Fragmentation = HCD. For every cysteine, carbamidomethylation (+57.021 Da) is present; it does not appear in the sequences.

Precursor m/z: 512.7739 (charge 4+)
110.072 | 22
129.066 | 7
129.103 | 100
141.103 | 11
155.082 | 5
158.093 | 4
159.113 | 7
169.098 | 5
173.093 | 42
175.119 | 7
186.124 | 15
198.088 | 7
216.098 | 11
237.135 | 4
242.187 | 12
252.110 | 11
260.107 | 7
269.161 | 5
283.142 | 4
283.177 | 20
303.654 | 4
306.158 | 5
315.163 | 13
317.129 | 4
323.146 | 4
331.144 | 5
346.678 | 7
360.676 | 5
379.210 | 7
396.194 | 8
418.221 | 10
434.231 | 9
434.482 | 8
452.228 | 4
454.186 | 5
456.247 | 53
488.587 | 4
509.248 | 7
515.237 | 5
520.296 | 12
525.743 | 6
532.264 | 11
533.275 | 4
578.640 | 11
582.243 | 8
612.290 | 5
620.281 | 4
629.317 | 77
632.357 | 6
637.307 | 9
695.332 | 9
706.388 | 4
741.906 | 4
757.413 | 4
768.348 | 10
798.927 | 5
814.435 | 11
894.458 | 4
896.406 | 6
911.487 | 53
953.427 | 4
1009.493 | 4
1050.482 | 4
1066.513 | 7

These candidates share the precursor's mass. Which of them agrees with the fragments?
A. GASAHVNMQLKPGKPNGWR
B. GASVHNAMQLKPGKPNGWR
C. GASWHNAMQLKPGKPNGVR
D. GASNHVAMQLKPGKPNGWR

B
The matched b and y ions number 18 for A, 21 for B, 3 for C and 19 for D.

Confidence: near certain
What each peak is: 110.072: imm(H); 129.066: b2; 155.082: int PG; 158.093: y1-17; 175.119: y1; 186.124: int GK; 198.088: b3-18; 216.098: b3; 237.135: int VH; 242.187: int LK; 252.110: int HN; 260.107: int MQ; 283.177: int KPG; 317.129: int NAM; 323.146: int HNA; 331.144: int AMQ; 379.210: y6(2+); 418.221: y3; 452.228: b5; 454.186: int HNAM; 456.247: y8(2+); 515.237: y4-17; 520.296: y9(2+); 532.264: y4; 578.640: y15(3+); 612.290: y5-17; 620.281: b7-17; 629.317: y5; 632.357: y11-17(2+); 637.307: b7; 706.388: y12(2+); 741.906: y13(2+); 757.413: y6; 768.348: b8; 798.927: y14(2+); 814.435: y7; 894.458: y8-17; 896.406: b9; 911.487: y8; 1009.493: b10